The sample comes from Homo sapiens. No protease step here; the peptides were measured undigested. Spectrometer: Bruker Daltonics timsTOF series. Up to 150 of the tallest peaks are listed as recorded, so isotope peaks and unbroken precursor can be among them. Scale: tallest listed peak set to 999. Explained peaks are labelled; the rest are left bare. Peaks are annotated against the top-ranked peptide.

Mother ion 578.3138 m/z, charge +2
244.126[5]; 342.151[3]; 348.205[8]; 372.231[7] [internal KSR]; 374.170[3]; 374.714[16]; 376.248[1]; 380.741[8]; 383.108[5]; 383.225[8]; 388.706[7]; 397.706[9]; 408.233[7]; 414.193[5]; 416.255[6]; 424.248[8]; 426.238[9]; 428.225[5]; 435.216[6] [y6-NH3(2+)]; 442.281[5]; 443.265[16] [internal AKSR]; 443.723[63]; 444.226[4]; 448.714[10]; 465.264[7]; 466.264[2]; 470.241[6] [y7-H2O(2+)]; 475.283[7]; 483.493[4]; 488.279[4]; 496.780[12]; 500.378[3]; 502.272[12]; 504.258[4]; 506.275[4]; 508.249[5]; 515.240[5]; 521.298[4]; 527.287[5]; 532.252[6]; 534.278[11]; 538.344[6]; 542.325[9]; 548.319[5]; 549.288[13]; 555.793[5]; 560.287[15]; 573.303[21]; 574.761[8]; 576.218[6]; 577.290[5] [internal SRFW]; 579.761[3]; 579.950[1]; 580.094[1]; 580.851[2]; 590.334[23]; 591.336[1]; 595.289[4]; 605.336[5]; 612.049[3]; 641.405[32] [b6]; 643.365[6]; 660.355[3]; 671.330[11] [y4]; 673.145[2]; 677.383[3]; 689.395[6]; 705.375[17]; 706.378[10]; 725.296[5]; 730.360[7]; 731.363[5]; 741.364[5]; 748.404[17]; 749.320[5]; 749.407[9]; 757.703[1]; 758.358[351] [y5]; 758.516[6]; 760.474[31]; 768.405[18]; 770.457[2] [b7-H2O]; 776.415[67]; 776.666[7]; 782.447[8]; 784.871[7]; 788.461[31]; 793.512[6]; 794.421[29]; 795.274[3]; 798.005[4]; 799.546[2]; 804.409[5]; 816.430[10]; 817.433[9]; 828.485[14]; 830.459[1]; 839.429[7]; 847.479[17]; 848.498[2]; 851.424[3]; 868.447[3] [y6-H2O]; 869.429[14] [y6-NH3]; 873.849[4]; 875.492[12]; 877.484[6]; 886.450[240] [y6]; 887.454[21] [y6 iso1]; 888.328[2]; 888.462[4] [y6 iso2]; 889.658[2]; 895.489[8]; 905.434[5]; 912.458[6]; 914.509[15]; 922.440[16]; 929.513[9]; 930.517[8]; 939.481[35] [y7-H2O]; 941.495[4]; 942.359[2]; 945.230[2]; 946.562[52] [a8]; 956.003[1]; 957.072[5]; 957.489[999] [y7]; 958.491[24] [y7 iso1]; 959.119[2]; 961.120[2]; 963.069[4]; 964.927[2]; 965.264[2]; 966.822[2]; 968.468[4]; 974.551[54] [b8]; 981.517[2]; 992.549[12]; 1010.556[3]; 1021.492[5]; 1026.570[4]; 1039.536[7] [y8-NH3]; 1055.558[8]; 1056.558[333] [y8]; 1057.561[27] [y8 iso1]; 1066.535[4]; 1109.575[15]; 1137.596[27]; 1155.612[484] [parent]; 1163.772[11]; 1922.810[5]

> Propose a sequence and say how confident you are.
VVAKSRFWY
P(correct): 99%